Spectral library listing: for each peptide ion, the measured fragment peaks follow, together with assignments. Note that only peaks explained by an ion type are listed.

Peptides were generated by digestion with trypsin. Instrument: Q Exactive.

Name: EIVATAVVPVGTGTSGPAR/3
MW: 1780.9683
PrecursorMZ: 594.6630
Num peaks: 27
143.117 20 int VA-CO
155.081 9 int GP
169.133 68 int VP-CO
171.112 17 int VA
173.092 15 int AT
175.118 16 y1
197.128 35 int VP
215.138 53 a2
243.133 27 b2
254.149 21 int PVG
272.159 15 int VAT
324.190 19 b3-H2O
326.180 9 y3-NH3
400.230 14 y4
487.263 17 y5
496.276 12 b5-H2O
567.314 19 b6-H2O
585.320 13 b6
645.331 29 y7
685.380 25 y15++
746.374 9 y8
785.384 23 y9-H2O
803.398 100 y9
902.460 30 y10
981.511 25 y11-H2O
982.497 16 y11-NH3
999.515 82 y11
Reliability: 0.99